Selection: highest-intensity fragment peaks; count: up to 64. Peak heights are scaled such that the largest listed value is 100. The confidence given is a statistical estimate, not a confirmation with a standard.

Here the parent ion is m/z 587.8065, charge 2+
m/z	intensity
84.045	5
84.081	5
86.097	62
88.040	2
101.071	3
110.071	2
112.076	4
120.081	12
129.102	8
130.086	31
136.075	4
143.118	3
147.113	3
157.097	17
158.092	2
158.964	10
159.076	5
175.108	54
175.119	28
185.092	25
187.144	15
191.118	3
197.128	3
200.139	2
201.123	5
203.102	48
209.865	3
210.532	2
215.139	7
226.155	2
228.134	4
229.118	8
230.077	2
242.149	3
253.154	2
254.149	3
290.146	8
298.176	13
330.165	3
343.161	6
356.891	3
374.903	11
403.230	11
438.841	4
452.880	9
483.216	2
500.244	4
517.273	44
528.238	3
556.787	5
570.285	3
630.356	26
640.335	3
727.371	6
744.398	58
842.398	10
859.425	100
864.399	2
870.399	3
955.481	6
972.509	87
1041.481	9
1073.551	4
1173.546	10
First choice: TTLDNLNLDR (confidence 0.99)
Modified residues: none | Intensity explained: 77% | Protein: Large ribosomal subunit protein uL30 (rpl30p, A0A060HK13) | Position in protein: 25-34 | Protein's organism: Nitrososphaera viennensis | Neutral mass: 1173.598 Da | Stretches of unproven order: none
Interpreted peaks: y1 175.119; y2 290.146; y3 403.230; y4 517.273; y5 630.356; y6 744.398; y7 859.425; y8 972.509; y9 1073.551; b2 203.102; y1-17 158.092; y4-17 500.244; y6-17 727.371; y7-17 842.398; y8-17 955.481; b2-18 185.092; b3-18 298.176; b6-18 640.335; a2 175.108; internal TL-28 187.144; internal TL-18 197.128; internal NL-28 200.139; internal LD-28 201.123; internal TL 215.139; internal NL 228.134; internal LD 229.118; internal DN 230.077; internal TLD 330.165; internal LDN 343.161; imm. L/I 86.097; imm. D 88.040

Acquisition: The sample analysed here came from Nitrososphaera viennensis EN76. Conditions of this sample: strain: EN76; material: membrane fraction; medium: freshwater medium with ammonium chloride and pyruvate; setting: continuous bioreactor culture; extract: n-dodecyl-beta-D-maltoside solubilised membrane proteins, gel bands. Proteolysis: trypsin. Spectrometer: Q Exactive HF. The peak lists were processed by MaxQuant, which moves fragments of known charge to their 1+ m/z.